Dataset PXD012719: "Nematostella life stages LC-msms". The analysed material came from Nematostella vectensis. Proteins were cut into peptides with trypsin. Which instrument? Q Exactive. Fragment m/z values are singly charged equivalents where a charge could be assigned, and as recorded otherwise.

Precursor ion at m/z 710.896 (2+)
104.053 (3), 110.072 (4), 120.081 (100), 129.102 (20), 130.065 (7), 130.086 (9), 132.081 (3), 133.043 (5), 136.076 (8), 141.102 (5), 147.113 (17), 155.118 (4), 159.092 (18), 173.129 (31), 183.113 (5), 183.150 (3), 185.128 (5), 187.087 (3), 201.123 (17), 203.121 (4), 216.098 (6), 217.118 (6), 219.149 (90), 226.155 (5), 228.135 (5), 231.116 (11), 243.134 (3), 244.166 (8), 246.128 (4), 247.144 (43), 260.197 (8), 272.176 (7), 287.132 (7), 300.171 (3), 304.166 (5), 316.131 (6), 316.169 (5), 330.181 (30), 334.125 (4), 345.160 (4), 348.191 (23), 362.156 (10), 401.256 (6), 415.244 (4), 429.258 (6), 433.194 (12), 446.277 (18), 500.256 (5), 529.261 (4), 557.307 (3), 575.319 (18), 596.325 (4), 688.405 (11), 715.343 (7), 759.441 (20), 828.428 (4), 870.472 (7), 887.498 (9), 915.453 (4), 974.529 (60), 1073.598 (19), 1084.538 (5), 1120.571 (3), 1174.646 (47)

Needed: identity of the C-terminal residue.
Lysine (K)

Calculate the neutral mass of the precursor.
The expression (m/z − 1.00728) × 2 evaluates to 1419.777 Da.

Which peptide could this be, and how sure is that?
1) FVTVSQAIEWIK - 0.99

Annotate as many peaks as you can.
{"imm F": 120.081, "y1-H2O": 129.102, "y1-NH3": 130.086, "y1": 147.113, "imm W": 159.092, "internal VT-CO": 173.129, "internal VT-H2O": 183.113, "internal AI": 185.128, "internal VT": 201.123, "internal SQ": 216.098, "a2": 219.149, "internal IE": 243.134, "b2": 247.144, "y2": 260.197, "internal WI-CO": 272.176, "internal SQA": 287.132, "internal WI": 300.171, "internal EW": 316.131, "b3-H2O": 330.181, "b3": 348.191, "y3": 446.277, "y4-H2O": 557.307, "y4": 575.319, "y5": 688.405, "y6": 759.441, "y7-NH3": 870.472, "y7": 887.498, "y8": 974.529, "y9": 1073.598, "y10": 1174.646}